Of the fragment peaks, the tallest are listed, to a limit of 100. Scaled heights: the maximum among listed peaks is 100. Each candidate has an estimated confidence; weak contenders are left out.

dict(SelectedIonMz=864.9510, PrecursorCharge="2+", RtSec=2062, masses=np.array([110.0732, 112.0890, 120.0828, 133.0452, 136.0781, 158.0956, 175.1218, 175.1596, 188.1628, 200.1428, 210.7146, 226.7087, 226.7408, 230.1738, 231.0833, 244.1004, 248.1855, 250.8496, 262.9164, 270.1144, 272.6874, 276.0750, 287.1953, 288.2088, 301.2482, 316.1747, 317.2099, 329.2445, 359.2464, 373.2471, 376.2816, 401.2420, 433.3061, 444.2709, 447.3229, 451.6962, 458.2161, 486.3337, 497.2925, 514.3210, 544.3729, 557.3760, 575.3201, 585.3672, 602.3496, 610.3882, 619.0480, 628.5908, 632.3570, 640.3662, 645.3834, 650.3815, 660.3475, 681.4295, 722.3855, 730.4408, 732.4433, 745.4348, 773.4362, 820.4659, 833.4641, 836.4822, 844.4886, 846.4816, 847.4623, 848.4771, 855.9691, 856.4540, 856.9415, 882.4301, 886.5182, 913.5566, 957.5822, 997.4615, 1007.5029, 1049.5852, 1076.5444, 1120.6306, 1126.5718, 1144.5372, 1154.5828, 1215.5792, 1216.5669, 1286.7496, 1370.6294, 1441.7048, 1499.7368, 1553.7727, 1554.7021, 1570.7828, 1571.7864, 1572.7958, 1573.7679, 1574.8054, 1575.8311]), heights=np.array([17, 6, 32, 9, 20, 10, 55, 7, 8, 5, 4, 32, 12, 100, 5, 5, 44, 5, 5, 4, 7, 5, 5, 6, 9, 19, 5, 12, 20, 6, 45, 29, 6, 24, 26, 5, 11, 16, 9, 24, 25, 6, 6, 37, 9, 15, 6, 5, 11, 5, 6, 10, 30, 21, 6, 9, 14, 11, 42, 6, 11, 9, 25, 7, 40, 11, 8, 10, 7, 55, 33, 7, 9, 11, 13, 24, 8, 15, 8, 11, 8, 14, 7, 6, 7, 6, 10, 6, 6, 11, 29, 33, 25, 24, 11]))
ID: [TMT6plex]-GNLAFDC[Carbamidomethyl]FSEAIR (confident, 99%)
Molecular formula: C73[13C]4H118N19[15N]O23S; Precursor mass error: +21.4 ppm; Intensity explained: 41%; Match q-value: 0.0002; Order taken from the database: S9-E10
Fragment matches:
* 175.1218 = y_1
* 288.2088 = y_2
* 359.2464 = y_3
* 575.3201 = y_5
* 722.3855 = y_6
* 882.4301 = y_7
* 997.4615 = y_8
* 1144.5372 = y_9
* 1215.5792 = y_10
* 287.1953 = b_1
* 401.2420 = b_2
* 514.3210 = b_3
* 585.3672 = b_4
* 732.4433 = b_5
* 847.4623 = b_6
* 1007.5029 = b_7
* 1154.5828 = b_8
* 1370.6294 = b_10
* 1441.7048 = b_11
* 158.0956 = y_1-NH3
* 497.2925 = b_3-NH3
* 373.2471 = a_2
* 486.3337 = a_3
* 557.3760 = a_4
* 1126.5718 = a_8
* 855.9691 = precursor-H2O^2
* 856.4540 = precursor-NH3^2
* 112.0890 = imm. R-NH3
* 120.0828 = imm. F
* 133.0452 = imm. C(cam)
* 230.1738 = whole tag
* 848.4771 = b_6 13C
* 856.9415 = precursor-NH3^2 13C
* 1216.5669 = y_10 13C
Probably mixed in: [TMT6plex]-VDSELIYAYAK[TMT6plex]/2 at m/z 865.50, with y_1 376.2816, b_2 444.2709, y_2 447.3229, y_3 610.3882, b_4 660.3475, y_4 681.4295, b_5 773.4362, y_5 844.4886, b_6 886.5182, y_6 957.5822, b_7 1049.5852, b_8 1120.6306, y_9 1286.7496

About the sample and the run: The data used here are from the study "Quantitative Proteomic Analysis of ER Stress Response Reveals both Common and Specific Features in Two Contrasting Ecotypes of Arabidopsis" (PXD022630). The sample was taken from Arabidopsis thaliana. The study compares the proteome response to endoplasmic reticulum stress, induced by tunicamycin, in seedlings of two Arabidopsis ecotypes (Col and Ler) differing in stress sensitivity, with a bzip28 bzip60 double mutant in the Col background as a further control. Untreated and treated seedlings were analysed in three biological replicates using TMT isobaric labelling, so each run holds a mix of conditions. Sample conditions: material: whole seedlings. Proteins were subjected to digestion with trypsin. Mass spectrometer Q Exactive, fragmentation HCD.